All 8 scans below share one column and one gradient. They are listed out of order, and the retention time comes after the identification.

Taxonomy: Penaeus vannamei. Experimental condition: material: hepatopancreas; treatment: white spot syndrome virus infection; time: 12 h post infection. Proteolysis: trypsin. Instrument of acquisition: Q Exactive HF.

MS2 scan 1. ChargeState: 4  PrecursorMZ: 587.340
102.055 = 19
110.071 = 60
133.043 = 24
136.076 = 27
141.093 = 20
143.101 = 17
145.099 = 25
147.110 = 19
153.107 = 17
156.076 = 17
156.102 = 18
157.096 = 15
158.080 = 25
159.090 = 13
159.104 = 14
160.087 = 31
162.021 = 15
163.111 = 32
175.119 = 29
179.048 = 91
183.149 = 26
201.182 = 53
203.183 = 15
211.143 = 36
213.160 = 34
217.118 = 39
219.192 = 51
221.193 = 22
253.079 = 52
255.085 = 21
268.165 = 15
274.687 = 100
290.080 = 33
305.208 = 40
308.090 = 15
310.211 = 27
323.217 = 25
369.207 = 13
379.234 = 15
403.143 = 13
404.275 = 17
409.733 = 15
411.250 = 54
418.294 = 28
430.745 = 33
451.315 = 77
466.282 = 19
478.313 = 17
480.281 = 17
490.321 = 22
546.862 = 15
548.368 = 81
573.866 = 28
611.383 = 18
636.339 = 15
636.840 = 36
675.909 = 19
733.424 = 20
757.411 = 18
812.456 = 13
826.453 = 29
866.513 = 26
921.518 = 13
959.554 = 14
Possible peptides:
  (itraq8)-IEK(itraq8)LEEN(deam)GEFPK(itraq8) (90%)
  (itraq8)-IEK(itraq8)LEENGEFPK(itraq8) with an M+1 precursor (5%)
Explained peaks under the best match: {"Imm-E": 102.06, "y2++": 274.69, "b1": 418.29, "y1": 451.32, "b3++": 490.32, "b4++": 546.86, "y2": 548.37, "b5++": 611.38, "b6++": 675.91, "b7++": 733.42, "b9++": 826.45}
Recorded at 40.0 min

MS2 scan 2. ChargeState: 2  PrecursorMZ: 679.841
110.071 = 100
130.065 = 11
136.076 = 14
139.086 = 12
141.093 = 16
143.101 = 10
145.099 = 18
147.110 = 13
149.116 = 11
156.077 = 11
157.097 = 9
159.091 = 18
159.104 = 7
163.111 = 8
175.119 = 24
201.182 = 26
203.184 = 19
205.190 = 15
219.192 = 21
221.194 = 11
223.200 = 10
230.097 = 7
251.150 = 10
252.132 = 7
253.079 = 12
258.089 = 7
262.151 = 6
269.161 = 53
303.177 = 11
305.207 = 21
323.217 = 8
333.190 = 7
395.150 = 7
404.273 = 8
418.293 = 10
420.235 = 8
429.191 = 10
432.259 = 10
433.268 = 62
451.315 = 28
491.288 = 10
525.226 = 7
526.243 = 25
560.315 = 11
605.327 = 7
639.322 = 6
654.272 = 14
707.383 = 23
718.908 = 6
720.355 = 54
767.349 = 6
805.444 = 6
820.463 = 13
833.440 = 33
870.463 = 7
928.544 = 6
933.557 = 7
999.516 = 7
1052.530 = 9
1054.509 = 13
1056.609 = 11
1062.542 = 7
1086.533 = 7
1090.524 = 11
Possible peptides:
  (itraq8)-WNDLPC(cam)HL (99%)
Explained peaks: {"Imm-H": 110.07, "Imm-W": 159.09, "y2-H2O": 251.15, "y2": 269.16, "y3": 429.19, "b1": 491.29, "y4": 526.24, "b2": 605.33, "y5": 639.32, "b3": 720.36, "a4": 805.44, "b4": 833.44, "b6": 1090.52}
Recorded at 46.6 min

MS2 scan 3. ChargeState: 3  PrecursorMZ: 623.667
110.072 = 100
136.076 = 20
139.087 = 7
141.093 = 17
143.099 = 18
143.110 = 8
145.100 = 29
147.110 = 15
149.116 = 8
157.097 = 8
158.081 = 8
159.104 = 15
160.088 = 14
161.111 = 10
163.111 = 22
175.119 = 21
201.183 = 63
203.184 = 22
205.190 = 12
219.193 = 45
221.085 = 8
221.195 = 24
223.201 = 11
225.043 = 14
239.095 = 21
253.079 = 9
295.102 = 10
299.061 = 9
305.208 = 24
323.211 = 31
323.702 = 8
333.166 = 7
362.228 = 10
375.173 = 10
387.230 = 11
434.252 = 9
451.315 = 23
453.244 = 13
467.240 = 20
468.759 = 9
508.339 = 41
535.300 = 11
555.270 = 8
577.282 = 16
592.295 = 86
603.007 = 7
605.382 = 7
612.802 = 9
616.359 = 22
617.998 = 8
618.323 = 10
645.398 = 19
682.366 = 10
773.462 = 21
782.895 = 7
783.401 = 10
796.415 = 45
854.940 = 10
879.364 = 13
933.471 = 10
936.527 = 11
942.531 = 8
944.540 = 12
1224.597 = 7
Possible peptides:
  (itraq8)-TEFNHYGAHGK(itraq8) (99%)
Explained peaks: {"Imm-H": 110.07, "Imm-Y": 136.08, "y5++": 387.23, "y1": 451.32, "b5++": 467.24, "y6++": 468.76, "y2": 508.34, "b2": 535.30, "b7++": 577.28, "b8++": 612.80, "p-NH3+++": 618.00, "y3": 645.40, "b3": 682.37, "y5": 773.46, "b4": 796.42, "b5": 933.47, "y6": 936.53, "b8": 1224.60}
Recorded at 22.0 min

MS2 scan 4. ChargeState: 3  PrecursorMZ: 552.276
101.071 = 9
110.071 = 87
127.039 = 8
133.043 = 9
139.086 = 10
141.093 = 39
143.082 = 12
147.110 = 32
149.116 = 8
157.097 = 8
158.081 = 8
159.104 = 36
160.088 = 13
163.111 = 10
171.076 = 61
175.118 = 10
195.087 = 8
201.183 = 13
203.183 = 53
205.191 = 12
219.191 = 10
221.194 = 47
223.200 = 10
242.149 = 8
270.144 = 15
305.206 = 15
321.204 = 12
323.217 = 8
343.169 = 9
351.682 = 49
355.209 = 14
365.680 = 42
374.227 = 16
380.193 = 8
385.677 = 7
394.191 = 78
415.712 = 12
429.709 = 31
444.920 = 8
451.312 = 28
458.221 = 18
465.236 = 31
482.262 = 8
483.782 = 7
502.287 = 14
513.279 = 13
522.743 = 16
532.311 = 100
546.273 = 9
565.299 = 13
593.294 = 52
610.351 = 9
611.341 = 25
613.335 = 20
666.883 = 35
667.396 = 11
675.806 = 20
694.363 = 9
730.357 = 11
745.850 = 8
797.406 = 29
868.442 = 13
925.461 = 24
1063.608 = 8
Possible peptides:
  (itraq8)-C(cam)QHGAGEC(cam)K(itraq8) (99%)
Explained peaks: {"Imm-Q": 101.07, "Imm-H": 110.07, "Imm-C(cam)": 133.04, "b3++": 365.68, "b4-NH3++": 385.68, "b4++": 394.19, "b5++": 429.71, "y1": 451.31, "b6++": 458.22, "b1": 465.24, "b7++": 522.74, "p-H2O+++": 546.27, "a2": 565.30, "b2": 593.29, "y2": 611.34, "b3": 730.36, "y4": 797.41, "y5": 868.44, "y6": 925.46}
Recorded at 13.5 min

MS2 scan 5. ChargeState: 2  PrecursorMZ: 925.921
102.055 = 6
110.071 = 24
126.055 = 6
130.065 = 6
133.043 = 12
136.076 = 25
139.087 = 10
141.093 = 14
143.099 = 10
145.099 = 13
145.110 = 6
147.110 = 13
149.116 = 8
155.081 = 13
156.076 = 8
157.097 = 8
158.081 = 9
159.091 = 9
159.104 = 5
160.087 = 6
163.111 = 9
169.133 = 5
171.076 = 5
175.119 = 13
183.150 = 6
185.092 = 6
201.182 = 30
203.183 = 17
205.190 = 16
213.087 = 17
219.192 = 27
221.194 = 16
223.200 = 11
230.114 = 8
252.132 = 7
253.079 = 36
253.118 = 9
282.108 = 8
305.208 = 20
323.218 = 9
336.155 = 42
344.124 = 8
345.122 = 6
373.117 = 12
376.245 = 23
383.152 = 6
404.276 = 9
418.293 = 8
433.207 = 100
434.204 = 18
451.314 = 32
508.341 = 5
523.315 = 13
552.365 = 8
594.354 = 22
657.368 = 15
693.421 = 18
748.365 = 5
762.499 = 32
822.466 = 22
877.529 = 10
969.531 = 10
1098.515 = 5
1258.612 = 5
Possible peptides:
  (itraq8)-AFAVEFC(cam)EC(cam)PPGY (99%)
Explained peaks: {"Imm-E": 102.06, "Imm-C(cam)": 133.04, "Imm-Y": 136.08, "PPG internal": 252.13, "y3": 336.16, "b1": 376.25, "y4": 433.21, "b2": 523.32, "b3": 594.35, "b4": 693.42, "b5": 822.47, "b6": 969.53, "b8": 1258.61}
Recorded at 51.7 min

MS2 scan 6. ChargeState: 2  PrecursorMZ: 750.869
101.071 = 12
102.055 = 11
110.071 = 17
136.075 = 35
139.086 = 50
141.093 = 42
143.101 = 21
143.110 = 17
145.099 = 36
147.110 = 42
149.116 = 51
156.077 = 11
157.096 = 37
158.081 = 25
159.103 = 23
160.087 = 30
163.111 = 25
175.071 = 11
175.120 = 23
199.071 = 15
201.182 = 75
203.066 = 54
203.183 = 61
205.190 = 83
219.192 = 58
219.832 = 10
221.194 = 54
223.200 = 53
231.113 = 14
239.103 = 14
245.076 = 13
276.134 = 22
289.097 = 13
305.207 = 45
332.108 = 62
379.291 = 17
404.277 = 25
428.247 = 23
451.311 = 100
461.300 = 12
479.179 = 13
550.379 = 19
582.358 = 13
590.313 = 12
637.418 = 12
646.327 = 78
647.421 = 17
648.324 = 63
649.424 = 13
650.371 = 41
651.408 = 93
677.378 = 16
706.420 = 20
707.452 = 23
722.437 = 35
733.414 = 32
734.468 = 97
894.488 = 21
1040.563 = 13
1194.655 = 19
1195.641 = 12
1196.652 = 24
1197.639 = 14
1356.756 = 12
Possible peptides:
  SDEFQC(cam)PSVK(itraq8) (99%)
Explained peaks: {"Imm-Q": 101.07, "Imm-E": 102.06, "a2": 175.07, "b2": 203.07, "b3": 332.11, "y1": 451.31, "b4": 479.18, "y2": 550.38, "y3": 637.42, "y4": 734.47, "y5": 894.49}
Recorded at 28.9 min

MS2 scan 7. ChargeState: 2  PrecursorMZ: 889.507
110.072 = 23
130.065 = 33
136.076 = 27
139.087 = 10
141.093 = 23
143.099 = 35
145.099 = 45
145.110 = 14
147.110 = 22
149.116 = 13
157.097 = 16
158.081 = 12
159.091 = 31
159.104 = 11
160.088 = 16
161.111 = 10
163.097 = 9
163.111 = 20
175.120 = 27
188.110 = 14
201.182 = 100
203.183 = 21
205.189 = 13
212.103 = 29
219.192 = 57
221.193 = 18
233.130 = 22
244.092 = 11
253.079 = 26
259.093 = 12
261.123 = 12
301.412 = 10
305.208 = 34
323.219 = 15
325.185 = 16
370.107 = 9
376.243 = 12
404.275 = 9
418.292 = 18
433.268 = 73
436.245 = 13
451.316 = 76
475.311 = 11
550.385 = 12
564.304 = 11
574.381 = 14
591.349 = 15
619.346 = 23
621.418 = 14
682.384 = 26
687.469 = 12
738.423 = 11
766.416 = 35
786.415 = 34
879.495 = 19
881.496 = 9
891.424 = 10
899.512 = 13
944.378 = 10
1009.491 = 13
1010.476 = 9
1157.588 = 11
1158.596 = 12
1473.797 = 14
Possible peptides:
  (itraq8)-QWFIYDAVK(itraq8) (99%)
Explained peaks: {"Imm-Y": 136.08, "Imm-W": 159.09, "whole tag": 305.21, "b1": 433.27, "y1": 451.32, "y2": 550.39, "a2": 591.35, "b2": 619.35, "y3": 621.42, "a3": 738.42, "b3": 766.42, "b4": 879.50, "y5-H2O": 881.50, "y5": 899.51, "b6": 1157.59, "b6 13C": 1158.60}
Recorded at 50.7 min

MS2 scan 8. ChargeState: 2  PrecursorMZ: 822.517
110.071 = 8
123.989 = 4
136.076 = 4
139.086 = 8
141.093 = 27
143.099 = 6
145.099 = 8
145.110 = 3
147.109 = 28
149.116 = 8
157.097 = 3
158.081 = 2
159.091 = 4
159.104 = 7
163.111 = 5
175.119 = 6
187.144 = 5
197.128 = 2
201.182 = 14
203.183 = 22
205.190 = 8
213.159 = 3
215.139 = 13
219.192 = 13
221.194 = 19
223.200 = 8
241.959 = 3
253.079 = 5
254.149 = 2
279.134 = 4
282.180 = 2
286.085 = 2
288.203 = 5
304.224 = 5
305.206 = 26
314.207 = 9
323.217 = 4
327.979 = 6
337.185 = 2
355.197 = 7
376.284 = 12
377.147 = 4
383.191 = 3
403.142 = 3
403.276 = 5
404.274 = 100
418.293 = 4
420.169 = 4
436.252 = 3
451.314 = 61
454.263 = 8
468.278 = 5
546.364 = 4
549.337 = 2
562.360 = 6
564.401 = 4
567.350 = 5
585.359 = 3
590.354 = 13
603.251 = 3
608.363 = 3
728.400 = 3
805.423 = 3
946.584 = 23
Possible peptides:
  TIVISAIPGEVIK(itraq8) (99%)
Explained peaks: {"a2": 187.14, "b2-H2O": 197.13, "b2": 215.14, "AIP internal": 282.18, "b3": 314.21, "PGEV internal": 383.19, "y1": 451.31, "y2": 564.40, "b6-H2O": 567.35, "b6": 585.36, "y6": 946.58}
Recorded at 47.0 min